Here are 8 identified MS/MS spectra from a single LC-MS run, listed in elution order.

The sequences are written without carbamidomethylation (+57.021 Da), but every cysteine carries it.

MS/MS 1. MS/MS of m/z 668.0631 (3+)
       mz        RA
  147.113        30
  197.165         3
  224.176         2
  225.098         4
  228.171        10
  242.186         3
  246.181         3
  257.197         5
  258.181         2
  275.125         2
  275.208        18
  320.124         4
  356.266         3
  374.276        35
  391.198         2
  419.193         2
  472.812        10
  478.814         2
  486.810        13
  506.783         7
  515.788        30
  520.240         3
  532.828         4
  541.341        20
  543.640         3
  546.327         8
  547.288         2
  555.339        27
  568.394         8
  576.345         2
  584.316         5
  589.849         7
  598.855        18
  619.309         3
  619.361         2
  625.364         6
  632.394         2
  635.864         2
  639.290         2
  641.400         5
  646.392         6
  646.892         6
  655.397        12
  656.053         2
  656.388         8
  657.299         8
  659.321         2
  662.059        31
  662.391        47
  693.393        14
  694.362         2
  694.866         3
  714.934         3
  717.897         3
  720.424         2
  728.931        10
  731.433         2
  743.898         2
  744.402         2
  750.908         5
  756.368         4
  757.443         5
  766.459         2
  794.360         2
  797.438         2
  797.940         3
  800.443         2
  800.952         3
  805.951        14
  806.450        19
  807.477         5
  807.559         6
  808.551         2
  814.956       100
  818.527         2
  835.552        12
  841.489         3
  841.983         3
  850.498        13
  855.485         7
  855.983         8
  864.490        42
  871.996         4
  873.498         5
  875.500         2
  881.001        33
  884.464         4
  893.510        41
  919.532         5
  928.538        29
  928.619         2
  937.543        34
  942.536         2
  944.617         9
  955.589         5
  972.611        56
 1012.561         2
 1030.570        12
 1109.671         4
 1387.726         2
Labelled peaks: 147.113 (y1); 275.208 (y2); 374.276 (y3); 546.327 (y5); 693.393 (y6); 893.510 (y8); 1030.570 (y9); 515.788 (y9++); 584.316 (y10++); 717.897 (y13++); 881.001 (y16++); 937.543 (y17++); 625.364 (y17+++); 242.186 (b2); 568.394 (b5); 835.552 (b8); 972.611 (b9); 486.810 (b9++); 1109.671 (b10); 555.339 (b10++); 598.855 (b11++); 655.397 (b12++); 728.931 (b13++); 757.443 (b14++); 814.956 (b15++); 864.490 (b16++); 928.538 (b17++); 257.197 (y2-H2O); 258.181 (y2-NH3); 356.266 (y3-H2O); 875.500 (y8-H2O); 1012.561 (y9-H2O); 506.783 (y9-H2O++); 871.996 (y16-H2O++); 224.176 (b2-H2O); 818.527 (b8-NH3); 955.589 (b9-NH3); 589.849 (b11-H2O++); 646.392 (b12-H2O++); 720.424 (b13-NH3++); 805.951 (b15-H2O++); 806.450 (b15-NH3++); 855.485 (b16-H2O++); 855.983 (b16-NH3++); 919.532 (b17-H2O++); 807.559 (a8); 944.617 (a9); 662.059 (precursor-H2O+++); 662.391 (precursor-NH3+++); 225.098 (int(HS)); 228.171 (int(VK)); 275.125 (int(HH)); 320.124 (int(FGD)); 419.193 (int(FGDV)); 646.892 (b12-H2O++ isotope)
Assignment: KLGLRPGIHHSLFGDVKK (99%)

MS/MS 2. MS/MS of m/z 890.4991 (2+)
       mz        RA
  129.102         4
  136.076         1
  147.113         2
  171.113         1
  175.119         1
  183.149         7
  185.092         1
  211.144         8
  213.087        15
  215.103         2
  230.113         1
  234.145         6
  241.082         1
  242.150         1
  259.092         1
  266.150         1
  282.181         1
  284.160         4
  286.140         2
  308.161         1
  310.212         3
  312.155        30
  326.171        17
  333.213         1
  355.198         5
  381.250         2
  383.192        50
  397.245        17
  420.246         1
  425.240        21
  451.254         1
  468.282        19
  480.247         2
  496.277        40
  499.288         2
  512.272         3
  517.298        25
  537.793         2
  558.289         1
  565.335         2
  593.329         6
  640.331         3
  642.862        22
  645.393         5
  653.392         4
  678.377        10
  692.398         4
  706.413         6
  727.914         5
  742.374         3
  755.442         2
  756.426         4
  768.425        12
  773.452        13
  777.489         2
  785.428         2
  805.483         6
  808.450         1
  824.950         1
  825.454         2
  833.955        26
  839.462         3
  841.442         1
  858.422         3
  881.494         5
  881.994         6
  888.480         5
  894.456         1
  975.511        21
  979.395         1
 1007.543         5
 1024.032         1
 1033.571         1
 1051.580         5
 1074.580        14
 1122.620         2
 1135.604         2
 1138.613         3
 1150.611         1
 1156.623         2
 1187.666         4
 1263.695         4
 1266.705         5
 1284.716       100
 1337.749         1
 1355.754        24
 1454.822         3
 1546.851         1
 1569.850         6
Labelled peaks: 147.113 (y1); 234.145 (y2); 333.213 (y3); 420.246 (y4); 517.298 (y5); 645.393 (y6); 773.452 (y7); 888.480 (y8); 975.511 (y9); 1074.580 (y10); 537.793 (y10++); 1187.666 (y11); 1284.716 (y12); 642.862 (y12++); 1355.754 (y13); 678.377 (y13++); 1454.822 (y14); 727.914 (y14++); 1569.850 (y15); 785.428 (y15++); 833.955 (y16++); 211.144 (b2); 326.171 (b3); 425.240 (b4); 496.277 (b5); 593.329 (b6); 706.413 (b7); 805.483 (b8); 1007.543 (b10); 1135.604 (b11); 1263.695 (b12); 1546.851 (b15); 129.102 (y1-H2O); 499.288 (y5-H2O); 755.442 (y7-H2O); 756.426 (y7-NH3); 1266.705 (y12-H2O); 1337.749 (y13-H2O); 824.950 (y16-H2O++); 308.161 (b3-H2O); 183.149 (a2); 397.245 (a4); 468.282 (a5); 565.335 (a6); 777.489 (a8); 881.494 (precursor-H2O++); 171.113 (int(VA)); 185.092 (int(PS)); 213.087 (int(PD)); 215.103 (int(DV)); 266.150 (int(PSV-H2O)); 282.181 (int(API)); 284.160 (int(PSV)); 286.140 (int(DVA)); 310.212 (int(PIV)); 312.155 (int(PDV)); 381.250 (int(VAPI)); 383.192 (int(PDVA)); 480.247 (int(PDVAP)); 512.272 (int(PIVSD)); 640.331 (int(PIVSDQ)); 825.454 (y16-H2O++ isotope); 881.994 (precursor-H2O++ isotope)
Assignment: IPDVAPIVSDQKPSVSK (99%)

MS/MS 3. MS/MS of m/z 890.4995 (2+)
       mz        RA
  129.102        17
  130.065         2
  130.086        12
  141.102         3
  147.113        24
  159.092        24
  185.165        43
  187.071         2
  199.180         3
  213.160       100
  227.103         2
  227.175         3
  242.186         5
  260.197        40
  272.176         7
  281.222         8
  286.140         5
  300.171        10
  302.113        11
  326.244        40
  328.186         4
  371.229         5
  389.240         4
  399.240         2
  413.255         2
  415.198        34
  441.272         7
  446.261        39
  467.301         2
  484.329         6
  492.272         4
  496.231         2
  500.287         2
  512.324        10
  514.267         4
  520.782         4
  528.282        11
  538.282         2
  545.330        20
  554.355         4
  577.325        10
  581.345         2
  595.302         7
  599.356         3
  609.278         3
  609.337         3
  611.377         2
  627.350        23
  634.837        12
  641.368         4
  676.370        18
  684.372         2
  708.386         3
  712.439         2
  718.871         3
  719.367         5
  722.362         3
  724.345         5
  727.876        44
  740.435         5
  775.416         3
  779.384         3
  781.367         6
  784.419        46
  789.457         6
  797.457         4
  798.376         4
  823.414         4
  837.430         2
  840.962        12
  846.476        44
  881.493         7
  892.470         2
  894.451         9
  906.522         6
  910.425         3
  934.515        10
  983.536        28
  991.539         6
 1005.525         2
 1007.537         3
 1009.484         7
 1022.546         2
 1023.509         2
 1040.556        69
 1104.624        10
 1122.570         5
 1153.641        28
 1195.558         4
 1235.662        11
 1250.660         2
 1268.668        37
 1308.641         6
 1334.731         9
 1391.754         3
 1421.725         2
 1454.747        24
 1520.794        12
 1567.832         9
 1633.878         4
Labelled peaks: 147.113 (y1); 260.197 (y2); 389.240 (y3); 446.261 (y4); 545.330 (y5); 676.370 (y6); 789.457 (y7); 846.476 (y8); 983.536 (y9); 492.272 (y9++); 1040.556 (y10); 520.782 (y10++); 1153.641 (y11); 577.325 (y11++); 1268.668 (y12); 634.837 (y12++); 1454.747 (y13); 727.876 (y13++); 1567.832 (y14); 784.419 (y14++); 840.962 (y15++); 213.160 (b2); 326.244 (b3); 512.324 (b4); 627.350 (b5); 740.435 (b6); 797.457 (b7); 934.515 (b8); 991.539 (b9); 1104.624 (b10); 1235.662 (b11); 1334.731 (b12); 1391.754 (b13); 1520.794 (b14); 1633.878 (b15); 129.102 (y1-H2O); 130.086 (y1-NH3); 242.186 (y2-H2O); 371.229 (y3-H2O); 1022.546 (y10-H2O); 1250.660 (y12-H2O); 718.871 (y13-H2O++); 719.367 (y13-NH3++); 775.416 (y14-H2O++); 609.337 (b5-H2O); 185.165 (a2); 484.329 (a4); 599.356 (a5); 712.439 (a6); 906.522 (a8); 881.493 (precursor-H2O++); 187.071 (int(GE)); 199.180 (int(LL-CO)); 227.175 (int(LL)); 272.176 (int(LW-CO)); 286.140 (int(DIG)); 300.171 (int(LW)); 302.113 (int(WD)); 413.255 (int(LLW)); 415.198 (int(LWD)); 528.282 (int(LLWD)); 159.092 (Imm-W)
Assignment: VLLWDIGHGLMVGELK (99%)

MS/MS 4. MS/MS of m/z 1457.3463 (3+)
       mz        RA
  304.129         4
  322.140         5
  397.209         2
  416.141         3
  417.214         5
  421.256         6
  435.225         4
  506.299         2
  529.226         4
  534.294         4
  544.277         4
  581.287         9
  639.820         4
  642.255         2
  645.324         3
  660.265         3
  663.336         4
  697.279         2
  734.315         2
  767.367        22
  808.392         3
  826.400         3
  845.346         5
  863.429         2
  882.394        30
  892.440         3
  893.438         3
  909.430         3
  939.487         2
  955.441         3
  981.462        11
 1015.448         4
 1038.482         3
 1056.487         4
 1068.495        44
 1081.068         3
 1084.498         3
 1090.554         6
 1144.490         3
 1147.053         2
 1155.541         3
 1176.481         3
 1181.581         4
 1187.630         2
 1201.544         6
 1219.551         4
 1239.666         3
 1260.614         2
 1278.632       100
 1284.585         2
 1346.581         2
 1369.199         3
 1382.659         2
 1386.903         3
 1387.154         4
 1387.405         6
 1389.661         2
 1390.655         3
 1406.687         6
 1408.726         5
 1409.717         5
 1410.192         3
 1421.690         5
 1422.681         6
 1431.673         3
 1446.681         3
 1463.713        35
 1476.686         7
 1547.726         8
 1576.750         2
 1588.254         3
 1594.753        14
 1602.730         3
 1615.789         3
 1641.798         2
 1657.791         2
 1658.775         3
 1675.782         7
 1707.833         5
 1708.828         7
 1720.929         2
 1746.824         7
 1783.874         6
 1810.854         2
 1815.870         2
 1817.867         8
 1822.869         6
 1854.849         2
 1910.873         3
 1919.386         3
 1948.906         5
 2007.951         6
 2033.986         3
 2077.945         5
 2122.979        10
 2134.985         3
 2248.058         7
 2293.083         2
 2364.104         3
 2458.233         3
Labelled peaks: 421.256 (y3); 581.287 (y4); 767.367 (y5); 882.394 (y6); 981.462 (y7); 1068.495 (y8); 1181.581 (y9); 1278.632 (y10); 639.820 (y10++); 1406.687 (y11); 1463.713 (y12); 1594.753 (y13); 1707.833 (y14); 1822.869 (y15); 2007.951 (y17); 2122.979 (y18); 2293.083 (y20); 1147.053 (y20++); 322.140 (b3); 435.225 (b4); 534.294 (b5); 663.336 (b6); 826.400 (b7); 955.441 (b8); 1056.487 (b9); 1219.551 (b10); 1476.686 (b12); 1547.726 (b13); 1675.782 (b14); 1746.824 (b15); 1817.867 (b16); 909.430 (b16++); 1948.906 (b17); 2077.945 (b18); 2134.985 (b19); 2248.058 (b20); 1260.614 (y10-H2O); 1389.661 (y11-NH3); 1446.681 (y12-NH3); 1576.750 (y13-H2O); 304.129 (b3-H2O); 417.214 (b4-H2O); 645.324 (b6-H2O); 808.392 (b7-H2O); 1038.482 (b9-H2O); 1201.544 (b10-H2O); 1658.775 (b14-NH3); 506.299 (a5); 416.141 (int(N(deam)GQD)); 1390.655 (y11-NH3 isotope); 1708.828 (y14 isotope)
Assignment: GYTLVEYETYKEAQAAMEGLN(deam)GQDLMGQPISVDWCFVR (98%)

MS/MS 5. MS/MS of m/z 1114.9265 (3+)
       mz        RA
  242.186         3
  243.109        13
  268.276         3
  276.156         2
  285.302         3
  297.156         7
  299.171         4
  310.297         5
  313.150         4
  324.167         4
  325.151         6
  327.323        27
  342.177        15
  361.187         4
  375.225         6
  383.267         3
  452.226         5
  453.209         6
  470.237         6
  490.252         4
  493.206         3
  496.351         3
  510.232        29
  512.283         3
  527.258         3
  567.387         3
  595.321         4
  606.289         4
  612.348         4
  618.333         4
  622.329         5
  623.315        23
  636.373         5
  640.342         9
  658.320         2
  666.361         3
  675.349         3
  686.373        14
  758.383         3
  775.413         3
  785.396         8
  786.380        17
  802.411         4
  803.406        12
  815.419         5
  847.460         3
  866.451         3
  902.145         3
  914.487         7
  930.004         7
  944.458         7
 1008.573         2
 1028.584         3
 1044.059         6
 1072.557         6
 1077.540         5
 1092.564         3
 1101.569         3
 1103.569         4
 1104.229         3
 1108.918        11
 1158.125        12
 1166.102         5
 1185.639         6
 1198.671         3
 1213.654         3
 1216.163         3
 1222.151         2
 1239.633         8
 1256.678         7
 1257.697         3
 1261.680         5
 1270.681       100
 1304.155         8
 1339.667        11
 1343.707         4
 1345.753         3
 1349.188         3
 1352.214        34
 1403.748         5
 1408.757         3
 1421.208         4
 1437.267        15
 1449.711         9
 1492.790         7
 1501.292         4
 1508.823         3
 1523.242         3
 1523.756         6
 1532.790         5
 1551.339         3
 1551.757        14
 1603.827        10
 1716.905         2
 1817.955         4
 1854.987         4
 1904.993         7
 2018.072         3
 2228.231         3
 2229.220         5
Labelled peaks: 276.156 (y2); 375.225 (y3); 490.252 (y4); 686.373 (y6); 815.419 (y7); 944.458 (y8); 1072.557 (y9); 1185.639 (y10); 1256.678 (y11); 1403.748 (y12); 1532.790 (y13); 1603.827 (y14); 802.411 (y14++); 1716.905 (y15); 1817.955 (y16); 1904.993 (y17); 2018.072 (y18); 1158.125 (y21++); 1222.151 (y22++); 1270.681 (y23++); 1352.214 (y24++); 1408.757 (y25++); 1437.267 (y26++); 1501.292 (y27++); 243.109 (b2); 342.177 (b3); 470.237 (b4); 527.258 (b5); 640.342 (b6); 803.406 (b7); 758.383 (y13-NH3++); 1261.680 (y23-H2O++); 1343.707 (y24-NH3++); 1492.790 (y27-NH3++); 324.167 (b3-H2O); 325.151 (b3-NH3); 452.226 (b4-H2O); 453.209 (b4-NH3); 510.232 (b5-NH3); 622.329 (b6-H2O); 623.315 (b6-NH3); 785.396 (b7-H2O); 786.380 (b7-NH3); 612.348 (a6); 775.413 (a7); 1108.918 (precursor-H2O+++); 242.186 (int(LK)); 299.171 (int(QGL)); 313.150 (int(PQS)); 636.373 (int(PQSPLL))
Assignment: QNVQGLYPQSPLLSTIAEFALKEEPVDVEK (99%)

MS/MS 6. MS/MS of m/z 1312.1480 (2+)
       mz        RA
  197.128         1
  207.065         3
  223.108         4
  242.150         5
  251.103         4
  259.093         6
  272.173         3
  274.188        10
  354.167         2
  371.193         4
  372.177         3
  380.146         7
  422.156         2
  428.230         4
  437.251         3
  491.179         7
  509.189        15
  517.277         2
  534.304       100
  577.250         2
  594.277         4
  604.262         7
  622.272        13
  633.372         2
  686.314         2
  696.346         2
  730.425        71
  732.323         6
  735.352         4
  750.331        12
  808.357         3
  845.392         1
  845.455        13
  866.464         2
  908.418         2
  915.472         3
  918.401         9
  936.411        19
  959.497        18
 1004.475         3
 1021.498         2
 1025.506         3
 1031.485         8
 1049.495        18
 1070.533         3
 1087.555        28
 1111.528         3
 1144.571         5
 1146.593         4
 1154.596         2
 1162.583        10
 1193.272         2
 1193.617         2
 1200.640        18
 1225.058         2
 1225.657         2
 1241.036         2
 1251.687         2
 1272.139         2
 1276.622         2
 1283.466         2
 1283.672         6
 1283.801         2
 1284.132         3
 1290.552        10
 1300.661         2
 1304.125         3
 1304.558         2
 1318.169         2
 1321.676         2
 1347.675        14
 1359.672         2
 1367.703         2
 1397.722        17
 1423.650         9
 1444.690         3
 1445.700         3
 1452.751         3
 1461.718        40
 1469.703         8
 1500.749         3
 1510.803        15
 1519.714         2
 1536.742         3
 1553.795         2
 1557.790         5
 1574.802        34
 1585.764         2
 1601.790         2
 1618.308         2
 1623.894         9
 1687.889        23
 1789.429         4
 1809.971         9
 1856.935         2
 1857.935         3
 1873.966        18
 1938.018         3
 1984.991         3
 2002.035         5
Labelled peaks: 274.188 (y2); 437.251 (y3); 534.304 (y4); 633.372 (y5); 730.425 (y6); 845.455 (y7); 959.497 (y8); 1087.555 (y9); 1200.640 (y10); 1347.675 (y11); 1461.718 (y12); 1574.802 (y13); 1687.889 (y14); 1873.966 (y15); 2002.035 (y16); 251.103 (b2); 380.146 (b3); 509.189 (b4); 622.272 (b5); 750.331 (b6); 936.411 (b7); 1049.495 (b8); 1162.583 (b9); 1276.622 (b10); 1423.650 (b11); 1536.742 (b12); 517.277 (y4-NH3); 1070.533 (y9-NH3); 1283.672 (y11-CH4SO); 1397.722 (y12-CH4SO); 1444.690 (y12-NH3); 1510.803 (y13-CH4SO); 1623.894 (y14-CH4SO); 1809.971 (y15-CH4SO); 1856.935 (y15-NH3); 1938.018 (y16-CH4SO); 1984.991 (y16-NH3); 491.179 (b4-H2O); 604.262 (b5-H2O); 732.323 (b6-H2O); 918.401 (b7-H2O); 1031.485 (b8-H2O); 1144.571 (b9-H2O); 1519.714 (b12-NH3); 223.108 (a2); 594.277 (a5); 908.418 (a7); 1021.498 (a8); 197.128 (int(PV)); 242.150 (int(LQ)); 259.093 (int(EE)); 354.167 (int(EEL-H2O)); 371.193 (int(ELQ)); 372.177 (int(EEL)); 422.156 (int(YEE)); 428.230 (int(LQW)); 1445.700 (y12-NH3 isotope); 1857.935 (y15-NH3 isotope)
Assignment: SYEELQWLLNM(ox)IQNDPVPYVR (99%)

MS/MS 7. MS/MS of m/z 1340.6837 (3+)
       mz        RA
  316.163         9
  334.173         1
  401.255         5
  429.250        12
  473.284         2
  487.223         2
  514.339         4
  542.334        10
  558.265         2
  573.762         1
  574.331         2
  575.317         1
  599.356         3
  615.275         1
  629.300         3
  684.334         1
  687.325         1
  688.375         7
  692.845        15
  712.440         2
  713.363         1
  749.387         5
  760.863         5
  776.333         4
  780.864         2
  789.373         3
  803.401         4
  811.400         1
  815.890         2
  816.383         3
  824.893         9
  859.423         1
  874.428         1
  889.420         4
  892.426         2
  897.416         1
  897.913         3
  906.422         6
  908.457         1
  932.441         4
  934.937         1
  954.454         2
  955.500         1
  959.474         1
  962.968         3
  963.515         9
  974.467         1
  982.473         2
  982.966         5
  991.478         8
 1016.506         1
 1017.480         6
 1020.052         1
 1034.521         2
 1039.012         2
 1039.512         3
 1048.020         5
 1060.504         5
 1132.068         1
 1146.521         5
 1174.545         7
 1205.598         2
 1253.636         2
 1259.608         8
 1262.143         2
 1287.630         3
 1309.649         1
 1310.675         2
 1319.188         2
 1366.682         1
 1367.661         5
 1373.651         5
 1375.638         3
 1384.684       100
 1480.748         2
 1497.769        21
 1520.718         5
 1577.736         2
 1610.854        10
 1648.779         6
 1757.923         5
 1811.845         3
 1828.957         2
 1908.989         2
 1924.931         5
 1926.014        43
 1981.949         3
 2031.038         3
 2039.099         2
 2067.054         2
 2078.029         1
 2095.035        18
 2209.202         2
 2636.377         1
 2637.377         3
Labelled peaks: 473.284 (y4); 574.331 (y5); 688.375 (y6); 803.401 (y7); 932.441 (y8); 1060.504 (y9); 1174.545 (y10); 1287.630 (y11); 1384.684 (y12); 692.845 (y12++); 1497.769 (y13); 749.387 (y13++); 1610.854 (y14); 1757.923 (y15); 1828.957 (y16); 1926.014 (y17); 963.515 (y17++); 2039.099 (y18); 1020.052 (y18++); 2209.202 (y20); 487.223 (b4); 558.265 (b5); 629.300 (b6); 776.333 (b7); 889.420 (b8); 1017.480 (b9); 1146.521 (b10); 573.762 (b10++); 1259.608 (b11); 1373.651 (b12); 687.325 (b12++); 1520.718 (b13); 760.863 (b13++); 1577.736 (b14); 789.373 (b14++); 1648.779 (b15); 824.893 (b15++); 1811.845 (b16); 906.422 (b16++); 1924.931 (b17); 962.968 (b17++); 1981.949 (b18); 991.478 (b18++); 2095.035 (b19); 1048.020 (b19++); 1132.068 (b21++); 1205.598 (b22++); 1262.143 (b23++); 2636.377 (b24); 1366.682 (y12-H2O); 1367.661 (y12-NH3); 684.334 (y12-NH3++); 1908.989 (y17-NH3); 1309.649 (b12-CH4SO); 780.864 (b14-NH3++); 815.890 (b15-H2O++); 816.383 (b15-NH3++); 897.416 (b16-H2O++); 897.913 (b16-NH3++); 954.454 (b17-NH3++); 982.473 (b18-H2O++); 982.966 (b18-NH3++); 2031.038 (b19-CH4SO); 1039.012 (b19-H2O++); 1039.512 (b19-NH3++); 1253.636 (b23-NH3++); 429.250 (int(LPAF)); 542.334 (int(PAFLL)); 2637.377 (b24 isotope)
Assignment: RNSEAAM(ox)LQELNFGAYLGLPAFLLPLNQEDNTNLAR (99%)

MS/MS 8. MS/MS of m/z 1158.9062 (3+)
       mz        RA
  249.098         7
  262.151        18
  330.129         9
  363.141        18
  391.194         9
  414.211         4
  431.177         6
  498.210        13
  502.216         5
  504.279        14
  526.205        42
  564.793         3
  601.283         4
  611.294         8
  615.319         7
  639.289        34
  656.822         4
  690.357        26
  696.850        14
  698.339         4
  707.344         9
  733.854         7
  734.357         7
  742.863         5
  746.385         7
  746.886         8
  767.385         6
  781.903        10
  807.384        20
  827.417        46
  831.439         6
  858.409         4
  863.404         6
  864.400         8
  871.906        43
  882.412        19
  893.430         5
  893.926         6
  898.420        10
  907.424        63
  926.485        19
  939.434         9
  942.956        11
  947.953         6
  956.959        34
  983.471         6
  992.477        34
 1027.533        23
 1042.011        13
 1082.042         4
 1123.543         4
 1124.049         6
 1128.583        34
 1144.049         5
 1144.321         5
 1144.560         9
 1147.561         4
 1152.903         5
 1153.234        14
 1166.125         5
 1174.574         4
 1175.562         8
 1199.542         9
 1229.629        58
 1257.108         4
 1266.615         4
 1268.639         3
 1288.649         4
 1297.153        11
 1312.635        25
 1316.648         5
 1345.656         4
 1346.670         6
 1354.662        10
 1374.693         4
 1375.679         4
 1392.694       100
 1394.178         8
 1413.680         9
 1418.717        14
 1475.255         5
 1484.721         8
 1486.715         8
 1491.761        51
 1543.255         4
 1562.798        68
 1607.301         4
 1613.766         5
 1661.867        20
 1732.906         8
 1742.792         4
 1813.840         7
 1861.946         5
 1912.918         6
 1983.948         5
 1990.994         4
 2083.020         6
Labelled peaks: 262.151 (y2); 391.194 (y3); 504.279 (y4); 690.357 (y5); 827.417 (y6); 414.211 (y6++); 926.485 (y7); 1027.533 (y8); 1128.583 (y9); 564.793 (y9++); 1229.629 (y10); 615.319 (y10++); 1392.694 (y11); 696.850 (y11++); 1491.761 (y12); 746.385 (y12++); 1562.798 (y13); 781.903 (y13++); 1661.867 (y14); 831.439 (y14++); 1732.906 (y15); 1861.946 (y16); 1990.994 (y17); 1082.042 (y19++); 1268.639 (y22++); 1297.153 (y23++); 1354.662 (y24++); 1418.717 (y25++); 1475.255 (y26++); 249.098 (b2); 363.141 (b3); 526.205 (b4); 639.289 (b5); 767.385 (b6); 882.412 (b7); 939.434 (b8); 1199.542 (b10); 1312.635 (b11); 656.822 (b11++); 1413.680 (b12); 707.344 (b12++); 1484.721 (b13); 742.863 (b13++); 1613.766 (b14); 807.384 (b14++); 1742.792 (b15); 871.906 (b15++); 1813.840 (b16); 907.424 (b16++); 1912.918 (b17); 956.959 (b17++); 1983.948 (b18); 992.477 (b18++); 2083.020 (b19); 1042.011 (b19++); 1123.543 (b20++); 1374.693 (y11-H2O); 1288.649 (y23-NH3++); 1345.656 (y24-H2O++); 864.400 (b7-H2O); 698.339 (b12-H2O++); 733.854 (b13-H2O++); 734.357 (b13-NH3++); 898.420 (b16-H2O++); 947.953 (b17-H2O++); 983.471 (b18-H2O++); 498.210 (a4); 611.294 (a5); 1152.903 (precursor-H2O+++); 1153.234 (precursor-NH3+++); 330.129 (int(AEE)); 431.177 (int(TAEE)); 746.886 (y12++ isotope); 1124.049 (b20++ isotope)
Assignment: (pyro)-QHNYLKDGPYITAEEAVAVYTTTVHWLESR (99%)

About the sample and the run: The biological source of the sample is Homo sapiens. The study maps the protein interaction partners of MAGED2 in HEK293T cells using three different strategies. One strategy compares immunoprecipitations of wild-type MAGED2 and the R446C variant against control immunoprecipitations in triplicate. Experimental condition: strain: HEK293T; material: cells; treatment: MAGED2 wild type bait; genotype: MAGED2 wild type. The digest was prepared with trypsin. The data were collected using HCD fragmentation.